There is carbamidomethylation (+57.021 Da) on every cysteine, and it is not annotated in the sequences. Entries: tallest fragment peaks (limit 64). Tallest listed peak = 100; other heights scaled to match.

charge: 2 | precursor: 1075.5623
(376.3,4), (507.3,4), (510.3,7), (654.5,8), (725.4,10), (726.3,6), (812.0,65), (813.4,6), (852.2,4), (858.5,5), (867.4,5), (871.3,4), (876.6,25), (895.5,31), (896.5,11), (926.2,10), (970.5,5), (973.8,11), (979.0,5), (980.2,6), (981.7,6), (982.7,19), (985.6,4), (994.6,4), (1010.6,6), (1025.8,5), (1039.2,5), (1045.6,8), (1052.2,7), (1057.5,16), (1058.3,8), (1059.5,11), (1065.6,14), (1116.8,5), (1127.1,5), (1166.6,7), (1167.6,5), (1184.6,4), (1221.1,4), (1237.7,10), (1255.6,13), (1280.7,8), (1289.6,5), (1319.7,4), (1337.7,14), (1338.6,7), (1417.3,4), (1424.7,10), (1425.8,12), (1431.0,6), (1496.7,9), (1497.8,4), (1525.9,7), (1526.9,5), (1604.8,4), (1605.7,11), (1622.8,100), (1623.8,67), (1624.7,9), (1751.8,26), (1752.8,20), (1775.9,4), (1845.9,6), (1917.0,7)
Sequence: SVLVEPTSGNTGIGLAFMAASK - 99%
Modifications: none
Calculated monoisotopic mass: 2149.1089 Da
Precursor mass error: +0.5 ppm
Backbone bonds with an ion: 17 of 21
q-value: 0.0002
From protein: Cysteine synthase (KP509_02G017000, A0A8T2VBN8)
Precursor neutral mass: 2149.110 Da
Peak assignments: 376.3 [y4+]; 507.3 [y5+]; 654.5 [y6+]; 725.4 [y7+]; 895.5 [y9+]; 1065.6 [y11+]; 1166.6 [y12+]; 1280.7 [y13+]; 1337.7 [y14+]; 1424.7 [y15+]; 1525.9 [y16+]; 1622.8 [y17+]; 812.0 [y17++]; 1751.8 [y18+]; 876.6 [y18++]; 926.2 [y19++]; 982.7 [y20++]; 813.4 [b8+]; 1255.6 [b13+]; 1425.8 [b15+]; 1496.7 [b16+]; 1845.9 [b19+]; 1917.0 [b20+]; 1319.7 [y14-H2O+]; 1604.8 [y17-H2O+]; 867.4 [y18-H2O++]; 973.8 [y20-H2O++]; 510.3 [b5-H2O+]; 1237.7 [b13-H2O+]; 1057.5 [a11+]; 896.5 [y9+ M+1]; 1167.6 [y12+ M+1]; 1338.6 [y14+ M+1]; 1497.8 [b16+ M+1]; 1526.9 [y16+ M+1]; 1623.8 [y17+ M+1]; 1752.8 [y18+ M+1]

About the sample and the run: The sample was taken from Ceratopteris richardii. Proteolysis was carried out with trypsin. Instrument for these spectra: Orbitrap Fusion. Expect fragment mass errors of up to 0.5 m/z.